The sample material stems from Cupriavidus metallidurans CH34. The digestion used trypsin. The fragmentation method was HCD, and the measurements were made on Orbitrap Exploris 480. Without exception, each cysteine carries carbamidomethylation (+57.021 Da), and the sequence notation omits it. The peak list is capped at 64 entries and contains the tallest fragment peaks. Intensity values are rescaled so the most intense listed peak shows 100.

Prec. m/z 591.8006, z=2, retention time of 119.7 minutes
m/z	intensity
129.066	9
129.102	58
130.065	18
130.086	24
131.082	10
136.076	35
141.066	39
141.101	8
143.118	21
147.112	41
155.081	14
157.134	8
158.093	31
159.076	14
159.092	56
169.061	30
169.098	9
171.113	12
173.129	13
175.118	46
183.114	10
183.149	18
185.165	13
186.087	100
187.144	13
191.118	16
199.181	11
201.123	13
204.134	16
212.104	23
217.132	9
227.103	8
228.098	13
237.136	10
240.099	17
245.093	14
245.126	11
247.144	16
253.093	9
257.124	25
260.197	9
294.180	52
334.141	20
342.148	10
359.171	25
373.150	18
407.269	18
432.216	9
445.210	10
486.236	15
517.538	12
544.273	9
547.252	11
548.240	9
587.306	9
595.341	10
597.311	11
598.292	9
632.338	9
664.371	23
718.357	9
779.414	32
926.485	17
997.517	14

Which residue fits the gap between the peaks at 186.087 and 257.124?
The step is 71.037; alanine (A) has residue mass 71.037 and matches it.

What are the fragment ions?
y1 +K = 147.112, y2 +F = 294.180, y3 +L = 407.269, y5 +AW = 664.371, y6 +D = 779.414, y7 +F = 926.485, y8 +A = 997.517, b2 +AN = 186.087, b3 +A = 257.124, y1-H2O = 129.102, y1-NH3 = 130.086, b2-NH3 = 169.061, b3-NH3 = 240.099, a2 = 158.093, int AFD = 334.141, int DAW = 373.150, int DAWL = 486.236, imm(W) = 159.092

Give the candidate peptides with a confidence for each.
{"ANAFDAWLFK": "confident"}

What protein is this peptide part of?
Glycine cleavage system H protein (gcvH, Q1LHM3), residues 93 to 102.

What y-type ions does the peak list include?
y1, y2, y3, y5, y6, y7 and y8.

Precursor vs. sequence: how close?
The calculated m/z equals 591.8007; accordingly, the error equals -0.3 ppm.

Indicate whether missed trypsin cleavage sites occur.
There are none.